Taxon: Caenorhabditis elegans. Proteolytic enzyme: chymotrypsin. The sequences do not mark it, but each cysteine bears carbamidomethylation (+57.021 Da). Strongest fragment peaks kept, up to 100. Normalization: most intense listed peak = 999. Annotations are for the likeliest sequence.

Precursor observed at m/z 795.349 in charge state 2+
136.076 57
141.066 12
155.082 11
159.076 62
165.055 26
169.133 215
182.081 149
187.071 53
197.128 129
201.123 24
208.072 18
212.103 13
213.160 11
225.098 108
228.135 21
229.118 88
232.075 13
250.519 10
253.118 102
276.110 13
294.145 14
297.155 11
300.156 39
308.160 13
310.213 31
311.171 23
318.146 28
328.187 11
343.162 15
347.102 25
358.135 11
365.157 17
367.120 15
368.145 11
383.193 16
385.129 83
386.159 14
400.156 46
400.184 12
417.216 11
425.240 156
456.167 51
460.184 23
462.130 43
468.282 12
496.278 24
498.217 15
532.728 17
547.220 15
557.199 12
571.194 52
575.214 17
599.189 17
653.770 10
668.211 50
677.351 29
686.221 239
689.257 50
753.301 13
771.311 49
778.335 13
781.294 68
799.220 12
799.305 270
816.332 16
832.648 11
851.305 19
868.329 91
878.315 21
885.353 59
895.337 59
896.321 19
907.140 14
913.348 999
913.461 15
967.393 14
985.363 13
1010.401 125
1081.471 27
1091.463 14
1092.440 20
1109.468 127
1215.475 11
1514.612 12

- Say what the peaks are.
  Imm-Y: 136.076
int AD-28: 159.076
int PV-28: 169.133
y1: 182.081
int AD: 187.071
int PV: 197.128
int DL-28: 201.123
int NP: 212.103
int VI: 213.160
b2: 225.098
int LN: 228.135
int DL: 229.118
int CA: 232.075
y2: 253.118
int IDA: 300.156
int PVI: 310.213
int NPV: 311.171
int VID: 328.187
int DLN: 343.162
int CAD: 347.102
b3-18: 367.120
y3: 368.145
b3: 385.129
b7^2+: 400.156
int PVID: 425.240
b4: 456.167
int CADD: 462.130
int PVIDA: 496.278
b5: 571.194
b6-18: 668.211
y6: 677.351
b6: 686.221
a7: 771.311
b7-18: 781.294
b7: 799.305
a8: 885.353
b8-18: 895.337
b8-17: 896.321
b8: 913.348
b9: 1010.401
a10: 1081.471
b10-18: 1091.463
b10-17: 1092.440
b10: 1109.468

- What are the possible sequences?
  SHCADDLNPVIDAY
Certainty: confident, 99%

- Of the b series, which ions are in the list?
  b2, b3, b4, b5, b6, b7, b8, b9 and b10.

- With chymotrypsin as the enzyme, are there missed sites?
  Total missed: 1 (after L7).

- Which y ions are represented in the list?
  y1, y2, y3 and y6.